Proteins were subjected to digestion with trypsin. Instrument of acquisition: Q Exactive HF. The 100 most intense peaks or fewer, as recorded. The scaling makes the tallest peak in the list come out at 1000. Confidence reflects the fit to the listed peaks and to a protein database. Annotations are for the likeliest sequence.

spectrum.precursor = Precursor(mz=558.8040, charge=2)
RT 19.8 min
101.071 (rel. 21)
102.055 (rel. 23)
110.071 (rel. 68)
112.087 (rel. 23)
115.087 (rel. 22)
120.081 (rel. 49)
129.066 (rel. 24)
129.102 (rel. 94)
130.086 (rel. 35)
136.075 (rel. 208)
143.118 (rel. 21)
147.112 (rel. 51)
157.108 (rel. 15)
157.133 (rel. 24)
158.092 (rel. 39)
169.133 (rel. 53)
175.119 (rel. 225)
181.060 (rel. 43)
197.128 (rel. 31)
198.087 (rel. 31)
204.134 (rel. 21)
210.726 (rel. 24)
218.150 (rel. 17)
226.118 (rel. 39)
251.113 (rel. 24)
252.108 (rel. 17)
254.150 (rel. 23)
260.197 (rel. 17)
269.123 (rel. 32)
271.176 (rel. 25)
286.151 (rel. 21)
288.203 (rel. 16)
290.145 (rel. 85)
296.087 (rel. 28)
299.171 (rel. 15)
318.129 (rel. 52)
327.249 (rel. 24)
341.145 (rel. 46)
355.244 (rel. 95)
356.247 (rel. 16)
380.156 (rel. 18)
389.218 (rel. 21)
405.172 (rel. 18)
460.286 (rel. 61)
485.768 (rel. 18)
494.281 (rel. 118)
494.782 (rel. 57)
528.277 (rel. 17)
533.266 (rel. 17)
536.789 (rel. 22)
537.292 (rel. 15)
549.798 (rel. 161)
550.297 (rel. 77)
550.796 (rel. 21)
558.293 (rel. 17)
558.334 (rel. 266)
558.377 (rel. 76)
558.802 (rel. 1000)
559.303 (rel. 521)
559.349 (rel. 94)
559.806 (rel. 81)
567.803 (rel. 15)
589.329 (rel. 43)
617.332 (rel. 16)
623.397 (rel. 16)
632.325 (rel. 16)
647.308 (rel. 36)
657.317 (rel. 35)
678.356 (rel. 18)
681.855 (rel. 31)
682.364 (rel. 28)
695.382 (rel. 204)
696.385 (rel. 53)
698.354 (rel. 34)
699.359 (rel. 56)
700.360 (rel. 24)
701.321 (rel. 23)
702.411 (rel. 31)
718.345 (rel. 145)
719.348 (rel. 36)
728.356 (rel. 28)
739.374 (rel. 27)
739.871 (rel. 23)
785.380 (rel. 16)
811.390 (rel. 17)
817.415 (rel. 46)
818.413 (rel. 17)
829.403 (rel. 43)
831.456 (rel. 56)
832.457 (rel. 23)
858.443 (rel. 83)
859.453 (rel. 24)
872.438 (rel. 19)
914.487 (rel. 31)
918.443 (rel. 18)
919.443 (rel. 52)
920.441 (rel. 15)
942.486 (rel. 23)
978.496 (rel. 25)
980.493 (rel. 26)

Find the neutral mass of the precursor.
M = (m/z − 1.00728) × 2 = 1115.593 Da.

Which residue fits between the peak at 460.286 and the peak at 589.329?
The interval measures 129.043 and matches glutamate (E), residue mass 129.043.

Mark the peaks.
102.055 a1 | 112.087 immonium R-17 | 157.108 y1-18 | 158.092 y1-17 | 175.119 y1 | 269.123 b2-17 | 271.176 y2-17 | 286.151 b2 | 288.203 y2 | 460.286 y4 | 485.768 y8-17^2+ | 494.281 y8^2+ | 494.782 y8^2+ M+1 | 528.277 b4 | 549.798 parent-18^2+ | 550.297 parent-18^2+ M+1 | 550.796 parent-18^2+ M+2 | 558.802 parent^2+ | 559.303 parent^2+ M+1 | 559.806 parent^2+ M+2 | 589.329 y5 | 657.317 b5 | 700.360 a6 | 702.411 y6 | 728.356 b6 | 811.390 b7-18 | 829.403 b7 | 831.456 y7 | 832.457 y7 M+1 | 914.487 a8 | 942.486 b8

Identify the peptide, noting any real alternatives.
ERELEATIR (99%)